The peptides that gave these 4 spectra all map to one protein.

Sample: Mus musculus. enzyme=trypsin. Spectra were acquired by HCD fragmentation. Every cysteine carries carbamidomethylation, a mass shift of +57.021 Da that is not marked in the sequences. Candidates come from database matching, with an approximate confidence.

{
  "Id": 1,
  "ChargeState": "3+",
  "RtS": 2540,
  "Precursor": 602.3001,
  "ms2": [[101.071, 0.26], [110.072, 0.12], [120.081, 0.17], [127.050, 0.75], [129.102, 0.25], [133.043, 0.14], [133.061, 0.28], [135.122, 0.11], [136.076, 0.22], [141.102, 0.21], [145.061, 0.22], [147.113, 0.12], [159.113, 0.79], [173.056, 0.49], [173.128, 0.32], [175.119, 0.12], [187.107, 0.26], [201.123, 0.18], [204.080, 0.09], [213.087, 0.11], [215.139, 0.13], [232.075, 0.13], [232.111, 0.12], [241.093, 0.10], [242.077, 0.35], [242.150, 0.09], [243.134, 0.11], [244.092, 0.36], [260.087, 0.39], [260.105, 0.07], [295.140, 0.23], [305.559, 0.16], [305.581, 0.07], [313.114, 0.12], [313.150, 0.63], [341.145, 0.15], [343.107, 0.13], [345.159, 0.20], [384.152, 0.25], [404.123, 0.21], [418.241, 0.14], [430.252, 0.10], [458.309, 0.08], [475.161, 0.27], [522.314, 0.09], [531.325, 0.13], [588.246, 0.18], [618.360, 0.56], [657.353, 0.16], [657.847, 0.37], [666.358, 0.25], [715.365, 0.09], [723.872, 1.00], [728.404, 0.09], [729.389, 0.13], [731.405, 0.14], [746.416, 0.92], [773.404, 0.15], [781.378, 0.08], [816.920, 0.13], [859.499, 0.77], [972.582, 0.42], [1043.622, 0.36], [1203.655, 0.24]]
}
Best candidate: GDSVDQCALIQSIRDK [99%]
Assignments:
immonium Q 101.071
y1-H2O 129.102
immonium C(cam) 133.043
a2 145.061
y1 147.113
int. SV-CO 159.113
b2 173.056
int. SI-CO 173.128
int. SV 187.107
int. SI 201.123
int. CA-CO 204.080
int. CA 232.075
b3-H2O 242.077
int. IQ 242.150
int. DQ 244.092
b3 260.087
b4-H2O 341.145
int. CAL 345.159
int. DQC 404.123
y3 418.241
y7^2 430.252
int. DQCA 475.161
y9^2 522.314
y4 531.325
y5 618.360
y11-H2O^2 657.353
y11-NH3^2 657.847
y11^2 666.358
y12-NH3^2 715.365
y12^2 723.872
y6-H2O 728.404
y6-NH3 729.389
y6 746.416
y13^2 773.404
y14^2 816.920
y7 859.499
y8 972.582
y9 1043.622
y10 1203.655

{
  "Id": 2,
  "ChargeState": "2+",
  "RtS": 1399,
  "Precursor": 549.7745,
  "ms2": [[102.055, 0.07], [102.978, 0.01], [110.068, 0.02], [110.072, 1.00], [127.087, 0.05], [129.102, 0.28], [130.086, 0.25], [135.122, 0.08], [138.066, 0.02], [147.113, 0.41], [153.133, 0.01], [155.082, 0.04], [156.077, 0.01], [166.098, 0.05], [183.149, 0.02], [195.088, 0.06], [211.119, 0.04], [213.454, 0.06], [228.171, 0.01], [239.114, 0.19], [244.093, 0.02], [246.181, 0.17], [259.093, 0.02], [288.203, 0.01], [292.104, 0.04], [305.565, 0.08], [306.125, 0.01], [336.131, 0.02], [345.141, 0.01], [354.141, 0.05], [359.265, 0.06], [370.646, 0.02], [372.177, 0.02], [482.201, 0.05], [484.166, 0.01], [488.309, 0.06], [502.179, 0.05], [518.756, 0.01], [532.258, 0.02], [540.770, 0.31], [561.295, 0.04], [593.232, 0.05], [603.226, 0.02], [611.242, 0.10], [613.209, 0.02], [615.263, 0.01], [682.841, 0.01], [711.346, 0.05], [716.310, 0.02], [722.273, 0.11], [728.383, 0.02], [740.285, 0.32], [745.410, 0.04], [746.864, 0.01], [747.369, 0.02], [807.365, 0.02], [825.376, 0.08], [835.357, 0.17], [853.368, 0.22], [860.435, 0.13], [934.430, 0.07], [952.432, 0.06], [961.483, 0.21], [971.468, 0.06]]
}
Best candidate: HTDQEELVK [99%]
Assignments:
immonium E 102.055
immonium H 110.072
y1-H2O 129.102
y1-NH3 130.086
y1 147.113
a2 211.119
y2-H2O 228.171
b2 239.114
int. DQ 244.093
y2 246.181
int. EE 259.093
b5^2 306.125
b3-H2O 336.131
int. TDQ 345.141
b3 354.141
y3 359.265
b6^2 370.646
int. EEL 372.177
b4 482.201
y4 488.309
int. DQEE 502.179
precursor-H2O^2 540.770
b5-H2O 593.232
b5 611.242
b6-H2O 722.273
y6-NH3 728.383
b6 740.285
y6 745.410
a7 825.376
b7-H2O 835.357
b7 853.368
y7 860.435
b8-H2O 934.430
b8 952.432
y8 961.483

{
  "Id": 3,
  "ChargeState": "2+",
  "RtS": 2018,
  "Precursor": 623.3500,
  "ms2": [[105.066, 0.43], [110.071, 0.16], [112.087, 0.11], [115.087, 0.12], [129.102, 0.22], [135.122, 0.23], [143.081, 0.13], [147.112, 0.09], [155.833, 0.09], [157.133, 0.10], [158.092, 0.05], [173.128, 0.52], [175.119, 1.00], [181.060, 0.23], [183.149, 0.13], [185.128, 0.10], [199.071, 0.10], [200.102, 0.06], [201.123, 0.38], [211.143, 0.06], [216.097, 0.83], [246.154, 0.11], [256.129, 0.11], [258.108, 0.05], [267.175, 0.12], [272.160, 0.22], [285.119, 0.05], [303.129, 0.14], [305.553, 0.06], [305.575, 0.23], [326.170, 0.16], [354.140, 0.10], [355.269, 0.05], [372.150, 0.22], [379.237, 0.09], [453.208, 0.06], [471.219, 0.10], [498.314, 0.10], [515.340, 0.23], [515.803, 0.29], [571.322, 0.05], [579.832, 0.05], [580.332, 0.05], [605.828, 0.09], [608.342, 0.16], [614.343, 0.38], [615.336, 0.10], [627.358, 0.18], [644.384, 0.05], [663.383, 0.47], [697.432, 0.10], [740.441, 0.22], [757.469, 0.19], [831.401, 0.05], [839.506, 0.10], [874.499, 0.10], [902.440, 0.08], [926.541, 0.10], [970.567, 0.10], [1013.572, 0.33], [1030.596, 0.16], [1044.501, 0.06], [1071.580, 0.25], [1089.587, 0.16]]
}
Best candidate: SQSSVLEAIRR [99%]
Assignments:
immonium R-NH3 112.087
int. AI-CO 157.133
y1-NH3 158.092
y1 175.119
int. AI 185.128
b2-NH3 199.071
b2 216.097
b3-H2O 285.119
b3 303.129
b4-H2O 372.150
y6^2 379.237
b5-H2O 471.219
y4-NH3 498.314
y4 515.340
y9^2 515.803
y10-NH3^2 571.322
y10^2 579.832
y10^2 M+1 580.332
precursor-H2O^2 614.343
y5-NH3 627.358
y5 644.384
y6-NH3 740.441
y6 757.469
y7-NH3 839.506
y8-NH3 926.541
y9-NH3 1013.572
y9 1030.596
b10 1071.580

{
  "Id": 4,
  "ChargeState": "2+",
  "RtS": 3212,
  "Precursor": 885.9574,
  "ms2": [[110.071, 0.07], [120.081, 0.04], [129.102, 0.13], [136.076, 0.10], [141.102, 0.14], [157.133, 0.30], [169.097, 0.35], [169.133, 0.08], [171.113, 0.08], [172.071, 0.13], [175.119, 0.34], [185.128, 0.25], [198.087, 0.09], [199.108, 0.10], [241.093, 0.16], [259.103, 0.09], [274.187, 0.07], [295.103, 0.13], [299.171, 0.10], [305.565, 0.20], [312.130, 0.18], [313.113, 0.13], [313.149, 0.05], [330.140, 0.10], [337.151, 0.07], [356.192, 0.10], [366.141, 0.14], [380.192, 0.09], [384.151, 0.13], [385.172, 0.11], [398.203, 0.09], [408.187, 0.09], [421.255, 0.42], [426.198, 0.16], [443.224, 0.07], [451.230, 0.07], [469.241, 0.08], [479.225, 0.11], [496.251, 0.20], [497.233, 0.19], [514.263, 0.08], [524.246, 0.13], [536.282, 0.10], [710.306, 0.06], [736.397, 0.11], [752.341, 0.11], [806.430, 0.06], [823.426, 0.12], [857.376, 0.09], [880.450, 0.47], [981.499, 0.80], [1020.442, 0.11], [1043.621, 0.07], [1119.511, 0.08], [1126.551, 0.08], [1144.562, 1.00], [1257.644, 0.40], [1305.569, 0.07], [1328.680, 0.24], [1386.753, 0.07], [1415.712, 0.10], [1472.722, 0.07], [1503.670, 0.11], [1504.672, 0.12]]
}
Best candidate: ALNGSALYTGSSLDFVR [99%]
Assignments:
immonium F 120.081
immonium Y 136.076
a2 157.133
int. NG 172.071
y1 175.119
b2 185.128
int. NGS-H2O 241.093
int. NGS 259.103
y2 274.187
b3 299.171
int. NGSA 330.140
b4 356.192
y3 421.255
b5-NH3 426.198
b5 443.224
b6-H2O 496.251
b6-NH3 497.233
b6 514.263
y4 536.282
y6 736.397
y7 823.426
y8 880.450
y9 981.499
y10-H2O 1126.551
y10 1144.562
y11 1257.644
y12 1328.680
y13 1415.712
y14 1472.722

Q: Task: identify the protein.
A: Collagen alpha-3(VI) chain (Col6a3, E9PWQ3).